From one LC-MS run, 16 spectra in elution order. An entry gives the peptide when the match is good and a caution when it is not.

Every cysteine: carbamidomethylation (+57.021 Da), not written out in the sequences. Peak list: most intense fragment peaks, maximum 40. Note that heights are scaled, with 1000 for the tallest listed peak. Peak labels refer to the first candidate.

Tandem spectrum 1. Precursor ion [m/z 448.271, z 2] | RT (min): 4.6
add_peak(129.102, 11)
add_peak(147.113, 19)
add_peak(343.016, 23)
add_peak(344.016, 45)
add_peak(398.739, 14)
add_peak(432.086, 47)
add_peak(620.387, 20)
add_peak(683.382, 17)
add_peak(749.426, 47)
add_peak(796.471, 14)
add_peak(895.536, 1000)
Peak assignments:
- y1, 147.113
- y7, 796.471
- y7++, 398.739
- b6, 620.387
- b7, 749.426
- y1-H2O, 129.102
- prec, 895.536
Candidate: VPRPVAEK
ID confidence: probable, 90%
Modified residues: none
Calculated monoisotopic mass: 894.5287 Da
Order not fixed by the main ion series: P2-A6

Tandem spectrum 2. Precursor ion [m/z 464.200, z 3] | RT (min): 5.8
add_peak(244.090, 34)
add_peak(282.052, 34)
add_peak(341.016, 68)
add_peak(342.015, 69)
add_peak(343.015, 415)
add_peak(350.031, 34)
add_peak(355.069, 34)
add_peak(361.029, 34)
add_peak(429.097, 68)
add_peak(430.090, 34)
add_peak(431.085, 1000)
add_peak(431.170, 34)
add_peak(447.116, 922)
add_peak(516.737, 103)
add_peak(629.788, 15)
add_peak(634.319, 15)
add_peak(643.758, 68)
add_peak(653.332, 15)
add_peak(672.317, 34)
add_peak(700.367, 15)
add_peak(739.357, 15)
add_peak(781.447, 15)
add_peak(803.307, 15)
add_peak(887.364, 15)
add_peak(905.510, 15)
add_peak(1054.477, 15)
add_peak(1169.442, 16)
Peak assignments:
- y5, 672.317
- y8++, 516.737
- b2, 244.090
Candidate: NEDCTVTVCHR
ID confidence: probable, 90%
Modified residues: only the fixed ones
Calculated monoisotopic mass: 1389.5765 Da
Order not fixed by the main ion series: N1-E2, C4-V6, T7-R11

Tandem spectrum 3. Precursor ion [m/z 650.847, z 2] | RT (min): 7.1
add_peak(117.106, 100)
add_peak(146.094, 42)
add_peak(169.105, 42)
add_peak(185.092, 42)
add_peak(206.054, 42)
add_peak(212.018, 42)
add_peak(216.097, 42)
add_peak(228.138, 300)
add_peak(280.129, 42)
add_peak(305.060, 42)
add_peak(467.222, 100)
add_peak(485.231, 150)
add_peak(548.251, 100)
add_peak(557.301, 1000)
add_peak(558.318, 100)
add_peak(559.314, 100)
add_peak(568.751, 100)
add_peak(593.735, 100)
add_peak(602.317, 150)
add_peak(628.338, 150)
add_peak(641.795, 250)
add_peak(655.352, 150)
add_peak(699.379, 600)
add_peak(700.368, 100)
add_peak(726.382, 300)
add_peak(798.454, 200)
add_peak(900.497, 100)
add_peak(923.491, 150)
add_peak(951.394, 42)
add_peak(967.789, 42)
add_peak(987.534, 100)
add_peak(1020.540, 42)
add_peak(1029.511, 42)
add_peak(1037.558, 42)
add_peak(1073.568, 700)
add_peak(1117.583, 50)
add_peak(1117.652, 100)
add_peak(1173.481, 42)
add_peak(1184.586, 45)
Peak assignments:
- y5, 557.301
- y6, 628.338
- y7, 699.379
- y8, 798.454
- y11, 1073.568
- b2, 228.138
- b6, 602.317
- y12-NH3, 1184.586
- b5-H2O, 485.231
- b7-H2O, 655.352
- b8-H2O, 726.382
- internal QS, 216.097
Candidate: VQSSTVAAPPTSR
ID confidence: probable, 90%
Modified residues: none
Calculated monoisotopic mass: 1299.6783 Da
Order not fixed by the main ion series: V1-Q2, S3-T5, P9-R13

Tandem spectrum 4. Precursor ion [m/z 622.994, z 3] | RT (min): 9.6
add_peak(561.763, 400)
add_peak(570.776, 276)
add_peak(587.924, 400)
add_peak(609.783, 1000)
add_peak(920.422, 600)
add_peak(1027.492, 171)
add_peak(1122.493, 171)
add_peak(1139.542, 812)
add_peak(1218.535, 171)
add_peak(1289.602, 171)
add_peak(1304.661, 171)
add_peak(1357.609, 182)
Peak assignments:
- y8, 920.422
- y11++, 609.783
- y12, 1289.602
Candidate: RKVPPAPNSTYTSTYGK
ID confidence: uncertain, 60%
Alternative assignments: anything else (uncertain, 40%)

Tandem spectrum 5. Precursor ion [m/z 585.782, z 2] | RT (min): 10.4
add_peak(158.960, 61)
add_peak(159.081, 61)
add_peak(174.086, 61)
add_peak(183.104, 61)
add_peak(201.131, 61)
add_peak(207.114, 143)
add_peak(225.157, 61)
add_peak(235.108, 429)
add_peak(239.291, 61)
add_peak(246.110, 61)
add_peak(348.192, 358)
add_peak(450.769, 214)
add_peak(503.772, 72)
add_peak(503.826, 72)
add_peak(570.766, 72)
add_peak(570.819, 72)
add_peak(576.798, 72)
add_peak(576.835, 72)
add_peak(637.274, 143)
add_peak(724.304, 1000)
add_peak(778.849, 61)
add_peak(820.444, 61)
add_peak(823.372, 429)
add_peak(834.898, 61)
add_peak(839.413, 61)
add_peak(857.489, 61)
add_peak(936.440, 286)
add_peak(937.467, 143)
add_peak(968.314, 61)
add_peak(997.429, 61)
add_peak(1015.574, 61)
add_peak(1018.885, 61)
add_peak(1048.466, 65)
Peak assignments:
- y5, 637.274
- y6, 724.304
- y7, 823.372
- b2, 235.108
- b3, 348.192
- a2, 207.114
Candidate: AYLVSCTNSR
ID confidence: probable, 90%
Modified residues: only the fixed ones
Calculated monoisotopic mass: 1169.5499 Da
Order not fixed by the main ion series: A1-Y2, C6-R10

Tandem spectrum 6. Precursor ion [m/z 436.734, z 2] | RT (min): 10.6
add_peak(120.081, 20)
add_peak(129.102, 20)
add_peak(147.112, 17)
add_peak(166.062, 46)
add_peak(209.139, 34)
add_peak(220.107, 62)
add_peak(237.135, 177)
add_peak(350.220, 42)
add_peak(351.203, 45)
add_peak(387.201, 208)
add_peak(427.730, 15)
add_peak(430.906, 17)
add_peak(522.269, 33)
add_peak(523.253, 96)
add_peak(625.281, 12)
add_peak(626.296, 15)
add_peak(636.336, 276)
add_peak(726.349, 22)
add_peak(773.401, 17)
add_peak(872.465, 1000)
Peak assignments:
- y1, 147.112
- y3, 351.203
- y5, 523.253
- y6, 636.336
- y7, 773.401
- y7++, 387.201
- b2, 237.135
- b3, 350.220
- b5, 522.269
- y1-H2O, 129.102
- a2, 209.139
- prec-H2O++, 427.730
- prec, 872.465
- F immonium, 120.081
Candidate: VHIGDGFK
ID confidence: secure, 99%
Modified residues: none
Calculated monoisotopic mass: 871.4552 Da
Order not fixed by the main ion series: G4-D5, G6-F7

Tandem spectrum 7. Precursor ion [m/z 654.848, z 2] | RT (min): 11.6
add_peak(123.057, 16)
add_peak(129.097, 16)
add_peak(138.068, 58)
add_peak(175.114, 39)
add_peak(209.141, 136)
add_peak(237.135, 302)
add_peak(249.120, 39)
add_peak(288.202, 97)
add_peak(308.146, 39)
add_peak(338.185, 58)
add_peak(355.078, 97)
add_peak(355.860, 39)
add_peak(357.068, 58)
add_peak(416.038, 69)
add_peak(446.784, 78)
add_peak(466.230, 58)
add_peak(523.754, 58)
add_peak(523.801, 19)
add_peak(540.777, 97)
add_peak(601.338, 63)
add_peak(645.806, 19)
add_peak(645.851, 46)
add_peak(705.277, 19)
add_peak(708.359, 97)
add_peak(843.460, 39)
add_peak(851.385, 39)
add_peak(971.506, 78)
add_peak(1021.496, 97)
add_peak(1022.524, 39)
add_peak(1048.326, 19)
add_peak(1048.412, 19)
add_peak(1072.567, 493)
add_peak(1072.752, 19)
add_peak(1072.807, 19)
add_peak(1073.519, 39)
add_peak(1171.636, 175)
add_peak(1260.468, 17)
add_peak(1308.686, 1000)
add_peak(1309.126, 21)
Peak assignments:
- y2, 288.202
- y5, 601.338
- y7, 843.460
- y9, 971.506
- y10, 1072.567
- y11, 1171.636
- b2, 237.135
- b3, 338.185
- b7, 708.359
- b10, 1021.496
- a2, 209.141
- prec-H2O++, 645.851
- prec, 1308.686
Candidate: HVTGAIEPTDIR
ID confidence: secure, 99%
Modified residues: none
Calculated monoisotopic mass: 1307.6834 Da
Order not fixed by the main ion series: G4-A5, I6-E7, P8-D10, I11-R12

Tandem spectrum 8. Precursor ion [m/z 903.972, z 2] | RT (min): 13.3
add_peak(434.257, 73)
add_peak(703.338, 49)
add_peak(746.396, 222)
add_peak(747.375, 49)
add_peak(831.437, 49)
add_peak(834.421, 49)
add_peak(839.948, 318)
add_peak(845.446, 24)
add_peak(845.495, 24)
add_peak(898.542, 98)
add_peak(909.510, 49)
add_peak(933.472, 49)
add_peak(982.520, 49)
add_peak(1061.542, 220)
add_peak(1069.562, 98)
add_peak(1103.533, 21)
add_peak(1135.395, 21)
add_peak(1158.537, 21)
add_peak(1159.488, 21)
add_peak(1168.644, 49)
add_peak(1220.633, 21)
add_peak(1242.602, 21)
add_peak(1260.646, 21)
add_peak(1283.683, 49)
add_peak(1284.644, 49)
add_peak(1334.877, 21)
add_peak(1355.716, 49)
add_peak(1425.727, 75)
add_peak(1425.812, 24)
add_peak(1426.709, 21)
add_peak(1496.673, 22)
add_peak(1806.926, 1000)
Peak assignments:
- y4, 434.257
- y7, 746.396
- y9, 982.520
- y10, 1069.562
- y11, 1168.644
- y12, 1283.683
- y14, 1425.727
- y17++, 839.948
- b12, 1061.542
- y17-NH3++, 831.437
- prec, 1806.926
Candidate: GAPGVAADVSHVPTNSTVK
ID confidence: probable, 90%
Modified residues: none
Calculated monoisotopic mass: 1805.9272 Da
Order not fixed by the main ion series: G1-A2, P3-V5, H11-V12, P13-N15, S16-K19

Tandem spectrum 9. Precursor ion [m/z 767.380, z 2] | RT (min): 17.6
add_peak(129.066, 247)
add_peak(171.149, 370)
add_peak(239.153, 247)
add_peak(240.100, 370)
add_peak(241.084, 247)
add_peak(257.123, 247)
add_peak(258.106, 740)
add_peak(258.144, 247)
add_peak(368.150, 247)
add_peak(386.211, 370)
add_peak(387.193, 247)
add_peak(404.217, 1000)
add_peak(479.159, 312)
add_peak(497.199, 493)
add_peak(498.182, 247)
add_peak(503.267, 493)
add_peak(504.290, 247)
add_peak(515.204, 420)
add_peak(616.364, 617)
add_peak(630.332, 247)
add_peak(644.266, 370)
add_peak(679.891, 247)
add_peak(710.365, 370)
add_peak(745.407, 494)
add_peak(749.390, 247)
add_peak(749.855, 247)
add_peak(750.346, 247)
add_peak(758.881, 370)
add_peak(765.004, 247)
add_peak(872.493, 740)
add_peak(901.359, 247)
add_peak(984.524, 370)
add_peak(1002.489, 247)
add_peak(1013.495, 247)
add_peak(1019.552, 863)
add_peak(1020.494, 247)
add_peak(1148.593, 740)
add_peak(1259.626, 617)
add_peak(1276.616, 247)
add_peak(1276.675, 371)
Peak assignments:
- y3, 404.217
- y5, 616.364
- y7, 872.493
- y8, 1019.552
- y9, 1148.593
- y10, 1276.675
- b2, 258.106
- b4, 515.204
- y2-NH3, 258.144
- y3-H2O, 386.211
- y3-NH3, 387.193
- y10-NH3, 1259.626
- b2-H2O, 240.100
- b2-NH3, 241.084
- b3-H2O, 368.150
- b4-H2O, 497.199
- b4-NH3, 498.182
- b5-H2O, 644.266
- b7-NH3, 901.359
- prec-NH3++, 758.881
- internal QQ, 257.123
Candidate: EQQEFQQIVEQK
ID confidence: secure, 99%
Modified residues: none
Calculated monoisotopic mass: 1532.7471 Da
Order not fixed by the main ion series: E1-Q2, I8-V9, E10-K12

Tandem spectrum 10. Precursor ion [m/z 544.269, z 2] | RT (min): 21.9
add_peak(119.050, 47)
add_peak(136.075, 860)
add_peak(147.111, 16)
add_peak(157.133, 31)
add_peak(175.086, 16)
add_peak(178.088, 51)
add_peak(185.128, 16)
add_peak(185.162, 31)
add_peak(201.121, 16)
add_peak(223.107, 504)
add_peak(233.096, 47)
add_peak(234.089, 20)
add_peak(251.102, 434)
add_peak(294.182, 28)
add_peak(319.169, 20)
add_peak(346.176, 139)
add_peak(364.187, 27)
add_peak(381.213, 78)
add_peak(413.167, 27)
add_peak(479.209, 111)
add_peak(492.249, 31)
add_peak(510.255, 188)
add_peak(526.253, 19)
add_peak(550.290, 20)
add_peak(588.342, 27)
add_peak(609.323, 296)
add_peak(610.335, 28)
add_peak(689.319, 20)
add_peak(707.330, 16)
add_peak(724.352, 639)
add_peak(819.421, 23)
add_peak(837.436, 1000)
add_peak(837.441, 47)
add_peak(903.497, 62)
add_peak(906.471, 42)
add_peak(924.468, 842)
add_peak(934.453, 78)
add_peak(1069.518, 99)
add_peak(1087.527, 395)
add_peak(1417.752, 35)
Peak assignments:
- y1, 147.111
- y2, 294.182
- y3, 381.213
- y4, 510.255
- y5, 609.323
- y6, 724.352
- y7, 837.436
- y8, 924.468
- b2, 251.102
- b3, 364.187
- b4, 479.209
- b6, 707.330
- y4-H2O, 492.249
- y7-H2O, 819.421
- b2-H2O, 233.096
- b3-H2O, 346.176
- b6-H2O, 689.319
- a2, 223.107
- prec, 1087.527
- Y immonium, 136.075
Candidate: YSLDVESFK
ID confidence: secure, 99%
Modified residues: none
Calculated monoisotopic mass: 1086.5233 Da
Order not fixed by the main ion series: none

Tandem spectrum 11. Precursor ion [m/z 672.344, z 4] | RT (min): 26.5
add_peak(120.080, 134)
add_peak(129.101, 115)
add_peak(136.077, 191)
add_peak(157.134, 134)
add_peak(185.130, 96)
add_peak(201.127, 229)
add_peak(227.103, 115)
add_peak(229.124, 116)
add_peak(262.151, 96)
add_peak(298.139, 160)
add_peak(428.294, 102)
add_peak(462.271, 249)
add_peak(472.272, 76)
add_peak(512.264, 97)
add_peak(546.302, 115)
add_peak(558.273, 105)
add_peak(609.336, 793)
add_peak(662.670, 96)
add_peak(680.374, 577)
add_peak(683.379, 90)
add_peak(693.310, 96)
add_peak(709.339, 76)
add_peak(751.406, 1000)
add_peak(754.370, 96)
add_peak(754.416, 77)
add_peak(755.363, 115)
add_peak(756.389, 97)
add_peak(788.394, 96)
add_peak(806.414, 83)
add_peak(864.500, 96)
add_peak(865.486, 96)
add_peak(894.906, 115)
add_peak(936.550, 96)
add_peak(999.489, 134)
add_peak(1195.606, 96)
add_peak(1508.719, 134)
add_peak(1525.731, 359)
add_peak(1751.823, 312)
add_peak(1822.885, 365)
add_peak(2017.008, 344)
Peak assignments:
- y4, 462.271
- y5, 609.336
- y6, 680.374
- y7, 751.406
- y8, 864.500
- b7, 709.339
- b15, 1525.731
- b17, 1751.823
- b18, 1822.885
- b12-NH3, 1195.606
- b15-NH3, 1508.719
- b15-H2O++, 754.370
- internal AL-CO, 157.134
- internal AL, 185.130
- internal EP, 227.103
- internal PEA, 298.139
- F immonium, 120.080
Candidate: QHSVAGEPGIHVPTDPEALAAFSTVR
ID confidence: probable, 90%
Modified residues: none
Calculated monoisotopic mass: 2685.3511 Da
Order not fixed by the main ion series: Q1-E7, P8-D15, P16-E17, S23-R26

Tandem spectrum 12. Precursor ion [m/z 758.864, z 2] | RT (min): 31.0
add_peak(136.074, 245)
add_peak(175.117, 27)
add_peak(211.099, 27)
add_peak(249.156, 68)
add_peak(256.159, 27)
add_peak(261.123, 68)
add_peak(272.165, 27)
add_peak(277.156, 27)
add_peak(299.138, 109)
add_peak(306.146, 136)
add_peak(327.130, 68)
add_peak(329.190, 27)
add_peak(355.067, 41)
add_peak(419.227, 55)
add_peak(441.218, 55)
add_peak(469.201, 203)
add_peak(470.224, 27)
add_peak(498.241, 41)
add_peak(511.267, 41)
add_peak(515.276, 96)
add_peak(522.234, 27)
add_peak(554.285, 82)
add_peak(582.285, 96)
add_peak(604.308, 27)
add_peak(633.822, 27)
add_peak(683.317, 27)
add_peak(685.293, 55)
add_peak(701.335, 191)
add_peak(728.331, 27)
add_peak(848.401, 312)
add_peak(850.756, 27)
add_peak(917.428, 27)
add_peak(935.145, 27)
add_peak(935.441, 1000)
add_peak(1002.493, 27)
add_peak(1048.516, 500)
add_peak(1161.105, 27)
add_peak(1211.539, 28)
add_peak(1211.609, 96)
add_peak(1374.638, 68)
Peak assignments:
- y1, 175.117
- y3, 329.190
- y4, 515.276
- y6, 701.335
- y7, 848.401
- y8, 935.441
- y9, 1048.516
- y11, 1374.638
- b3, 306.146
- b4, 469.201
- b5, 582.285
- y4-NH3, 498.241
- y6-H2O, 683.317
- y8-H2O, 917.428
- internal YY-CO, 299.138
- internal YY, 327.130
- Y immonium, 136.074
Candidate: AAYYISFGEWGPR
ID confidence: secure, 99%
Modified residues: none
Calculated monoisotopic mass: 1515.7147 Da
Order not fixed by the main ion series: G8-E9, G11-P12

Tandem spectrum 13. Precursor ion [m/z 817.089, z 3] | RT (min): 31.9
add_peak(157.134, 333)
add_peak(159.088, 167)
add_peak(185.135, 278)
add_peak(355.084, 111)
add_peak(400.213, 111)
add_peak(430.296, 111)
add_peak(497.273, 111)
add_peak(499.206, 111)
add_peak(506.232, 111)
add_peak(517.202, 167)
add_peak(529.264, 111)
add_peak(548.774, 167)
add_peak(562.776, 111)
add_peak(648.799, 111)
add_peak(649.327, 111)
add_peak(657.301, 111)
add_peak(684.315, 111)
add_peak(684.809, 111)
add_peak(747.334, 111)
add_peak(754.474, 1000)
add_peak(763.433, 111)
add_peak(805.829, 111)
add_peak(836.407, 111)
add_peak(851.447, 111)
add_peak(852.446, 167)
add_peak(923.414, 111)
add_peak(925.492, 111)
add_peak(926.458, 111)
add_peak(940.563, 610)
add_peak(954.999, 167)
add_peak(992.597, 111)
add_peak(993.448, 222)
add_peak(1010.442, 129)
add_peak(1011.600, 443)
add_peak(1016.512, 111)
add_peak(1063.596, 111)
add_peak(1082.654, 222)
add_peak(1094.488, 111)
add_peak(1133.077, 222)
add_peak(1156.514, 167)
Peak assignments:
- y8, 940.563
- y9, 1011.600
- b9++, 506.232
- b10++, 562.776
- b12++, 648.799
- b13++, 684.315
- b9-H2O, 993.448
Candidate: EIEGHTICALGDAAAWPVQGLIK
ID confidence: probable, 90%
Modified residues: only the fixed ones
Calculated monoisotopic mass: 2448.2471 Da
Order not fixed by the main ion series: E1-A9, G11-D12, W16-K23

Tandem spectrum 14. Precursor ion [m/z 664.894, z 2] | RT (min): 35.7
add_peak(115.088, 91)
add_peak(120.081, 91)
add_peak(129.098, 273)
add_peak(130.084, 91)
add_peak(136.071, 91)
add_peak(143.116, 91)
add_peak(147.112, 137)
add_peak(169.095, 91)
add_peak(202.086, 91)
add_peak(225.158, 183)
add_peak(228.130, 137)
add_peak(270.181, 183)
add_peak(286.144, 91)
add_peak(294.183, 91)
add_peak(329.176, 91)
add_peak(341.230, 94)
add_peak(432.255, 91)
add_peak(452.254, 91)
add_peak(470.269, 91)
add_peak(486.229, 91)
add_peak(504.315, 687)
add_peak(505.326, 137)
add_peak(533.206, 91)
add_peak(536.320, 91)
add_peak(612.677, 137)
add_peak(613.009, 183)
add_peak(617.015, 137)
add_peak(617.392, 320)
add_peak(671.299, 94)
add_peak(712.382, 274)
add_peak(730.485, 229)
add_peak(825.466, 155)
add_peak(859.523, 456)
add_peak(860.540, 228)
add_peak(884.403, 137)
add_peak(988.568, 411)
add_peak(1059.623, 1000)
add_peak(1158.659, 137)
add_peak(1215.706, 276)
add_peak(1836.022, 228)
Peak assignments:
- y1, 147.112
- y2, 294.183
- y4, 504.315
- y5, 617.392
- y6, 730.485
- y7, 859.523
- y8, 988.568
- y9, 1059.623
- y10, 1158.659
- y11, 1215.706
- b3, 270.181
- b5, 470.269
- b7, 712.382
- b8, 825.466
- y1-NH3, 130.084
- b5-H2O, 452.254
- a2, 143.116
- F immonium, 120.081
Candidate: IGVAEELIPLFK
ID confidence: secure, 99%
Modified residues: none
Calculated monoisotopic mass: 1327.7751 Da
Order not fixed by the main ion series: P9-L10

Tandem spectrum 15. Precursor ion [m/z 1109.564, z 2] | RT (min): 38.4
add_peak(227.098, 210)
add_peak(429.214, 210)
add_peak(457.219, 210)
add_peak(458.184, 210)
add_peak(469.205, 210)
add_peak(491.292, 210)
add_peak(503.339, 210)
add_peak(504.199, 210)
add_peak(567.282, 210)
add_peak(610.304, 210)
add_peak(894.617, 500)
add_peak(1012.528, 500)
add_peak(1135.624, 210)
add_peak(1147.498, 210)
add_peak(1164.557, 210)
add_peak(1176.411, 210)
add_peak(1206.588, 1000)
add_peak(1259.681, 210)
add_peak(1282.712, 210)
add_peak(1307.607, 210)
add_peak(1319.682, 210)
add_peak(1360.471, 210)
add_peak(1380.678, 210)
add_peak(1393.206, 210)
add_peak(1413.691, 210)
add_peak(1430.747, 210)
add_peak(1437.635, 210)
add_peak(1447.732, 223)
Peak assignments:
- y10, 1206.588
- y11, 1319.682
- y12, 1447.732
- b9, 1012.528
Candidate: INVDEISQLPSEYLELAER
ID confidence: uncertain, 60%
Alternative assignments: anything else (uncertain, 40%)

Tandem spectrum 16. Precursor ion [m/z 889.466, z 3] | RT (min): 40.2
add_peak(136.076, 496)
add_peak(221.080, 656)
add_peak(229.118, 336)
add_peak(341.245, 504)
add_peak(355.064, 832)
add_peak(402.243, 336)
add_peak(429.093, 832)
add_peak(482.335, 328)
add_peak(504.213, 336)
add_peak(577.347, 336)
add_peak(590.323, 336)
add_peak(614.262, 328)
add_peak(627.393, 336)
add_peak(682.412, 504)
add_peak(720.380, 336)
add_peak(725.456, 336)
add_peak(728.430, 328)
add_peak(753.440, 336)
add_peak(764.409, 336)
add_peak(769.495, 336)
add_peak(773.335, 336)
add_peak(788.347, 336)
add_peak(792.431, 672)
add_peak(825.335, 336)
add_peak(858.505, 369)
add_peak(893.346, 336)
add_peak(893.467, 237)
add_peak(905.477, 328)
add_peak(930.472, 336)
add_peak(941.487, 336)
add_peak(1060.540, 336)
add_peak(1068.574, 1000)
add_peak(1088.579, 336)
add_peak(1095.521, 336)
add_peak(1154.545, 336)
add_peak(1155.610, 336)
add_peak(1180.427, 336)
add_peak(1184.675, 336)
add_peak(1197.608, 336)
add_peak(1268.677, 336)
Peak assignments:
- y5, 577.347
- y7, 792.431
- y9, 1068.574
- y10, 1197.608
- b5, 482.335
- b7, 682.412
- b8, 753.440
- y7-CH4SO, 728.430
- a8, 725.456
- Y immonium, 136.076
Candidate: LAALIAEALNDPNYEYLTNLGM[+15.9949]LK
ID confidence: probable, 90%
Modified residues: oxidation on M22
Calculated monoisotopic mass: 2665.3673 Da
Order not fixed by the main ion series: L1-I5, A6-E7, L9-Y14, Y16-L17, T18-N19, L20-K24

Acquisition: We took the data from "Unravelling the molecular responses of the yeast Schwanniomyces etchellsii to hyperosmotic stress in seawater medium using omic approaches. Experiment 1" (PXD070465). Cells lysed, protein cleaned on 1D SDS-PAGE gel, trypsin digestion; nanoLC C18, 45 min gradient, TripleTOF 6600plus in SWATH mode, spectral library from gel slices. Sample conditions: organism: Schwanniomyces etchellsii; strain: CECT 11406; material: yeast cells. Digested with trypsin. Recorded on TripleTOF 6600+.